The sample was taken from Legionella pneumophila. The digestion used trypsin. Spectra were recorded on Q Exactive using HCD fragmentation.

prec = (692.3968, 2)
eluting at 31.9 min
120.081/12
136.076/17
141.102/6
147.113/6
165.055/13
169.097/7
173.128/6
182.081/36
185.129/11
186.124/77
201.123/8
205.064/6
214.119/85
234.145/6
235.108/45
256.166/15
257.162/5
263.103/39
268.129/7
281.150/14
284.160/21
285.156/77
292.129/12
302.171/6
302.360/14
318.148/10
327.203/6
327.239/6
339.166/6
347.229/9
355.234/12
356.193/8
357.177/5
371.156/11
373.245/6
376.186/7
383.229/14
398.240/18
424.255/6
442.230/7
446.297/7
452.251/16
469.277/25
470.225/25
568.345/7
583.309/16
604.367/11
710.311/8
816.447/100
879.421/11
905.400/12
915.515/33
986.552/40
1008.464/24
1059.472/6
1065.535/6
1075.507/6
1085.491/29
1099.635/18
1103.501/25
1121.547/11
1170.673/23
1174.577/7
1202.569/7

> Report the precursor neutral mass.
That works out to 1382.779 Da: (m/z − 1.00728) × 2.

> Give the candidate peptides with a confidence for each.
NVALAVPDSAVISK 99%

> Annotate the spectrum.
y(8)+ = 816.447, b(2)+ = 214.119, a(2)+ = 186.124, b(3)+ = 285.156, y(10)+ = 986.552, y(9)+ = 915.515, b(5)+ = 469.277, int PDSAV = 470.225, y(12)+ = 1170.673, b(4)+ = 398.240, y(11)+ = 1099.635, b(5)-NH3+ = 452.251, int PDSAVI = 583.309, int ALA = 256.166, int VALA = 355.234, int PDSA = 371.156, int AL = 185.129, y(6)+ = 604.367, y(3)+ = 347.229, int IS = 201.123, y(4)+ = 446.297, b(6)+ = 568.345, b(3)-NH3+ = 268.129, int IS-CO = 173.128, y(2)+ = 234.145, y(1)+ = 147.113, a(3)+ = 257.162

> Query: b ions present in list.
b2, b3, b4, b5 and b6.

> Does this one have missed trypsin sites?
Zero.

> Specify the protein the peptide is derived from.
Pilus assembly protein PilM (I8Y58_000463, A0AAN5KP26), residues 77 to 90; it is shared, with other genes numbering 4.

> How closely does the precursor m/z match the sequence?
Calc. m/z 692.3957, error +1.5 ppm.